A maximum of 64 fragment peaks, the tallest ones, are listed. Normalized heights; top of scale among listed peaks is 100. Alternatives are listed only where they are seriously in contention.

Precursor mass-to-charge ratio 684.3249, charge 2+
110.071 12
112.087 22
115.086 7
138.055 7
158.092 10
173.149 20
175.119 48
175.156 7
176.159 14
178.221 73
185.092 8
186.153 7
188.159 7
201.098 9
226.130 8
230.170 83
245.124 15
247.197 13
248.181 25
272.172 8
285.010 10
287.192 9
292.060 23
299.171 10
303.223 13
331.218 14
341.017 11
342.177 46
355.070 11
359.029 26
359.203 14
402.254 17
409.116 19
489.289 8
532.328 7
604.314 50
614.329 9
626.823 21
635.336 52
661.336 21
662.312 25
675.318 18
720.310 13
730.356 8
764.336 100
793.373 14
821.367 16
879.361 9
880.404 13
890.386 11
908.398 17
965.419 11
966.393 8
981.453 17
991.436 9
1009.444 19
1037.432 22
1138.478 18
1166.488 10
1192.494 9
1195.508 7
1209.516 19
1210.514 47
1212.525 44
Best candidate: [TMT6plex]-TASDGC[Carbamidomethyl]STPSR (confident, 99%)
PTMs: a TMT 6/10/11-plex tag on the N-terminus and carbamidomethylation on C6 | Precursor mass error: +0.2 ppm | Matched intensity: 50% | Order not shown by the fragments: P9-S10
Ion assignments: 764.336 y7, 230.170 cleaved tag, 604.314 b4, 175.119 y1, 342.177 y3-NH3, 112.087 imm(R-NH3), 1037.432 y10, 661.336 b5, 1009.444 b8, 675.318 prec-H2O²⁺, 981.453 a8, 402.254 b2, 908.398 b7, 821.367 b6, 245.124 y2-NH3, 331.218 b1, 359.203 y3, 793.373 a6, 303.223 a1, 880.404 a7, 890.386 b7-H2O, 158.092 y1-NH3, 991.436 b8-H2O, 879.361 y8, 489.289 b3, 966.393 y9

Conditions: Material from Mus musculus was analysed. The sample: strain: mouse embryonic fibroblasts; material: cells; medium: 25 mM glucose medium; extract: Fe-NTA phosphopeptide enrichment; mixed genotypes: IRE1 knockout and IRE1 knockout with IRE1-HA re-expression. Digestion protease: trypsin. The fragmentation method was HCD, and the measurements were made on Orbitrap Fusion Lumos.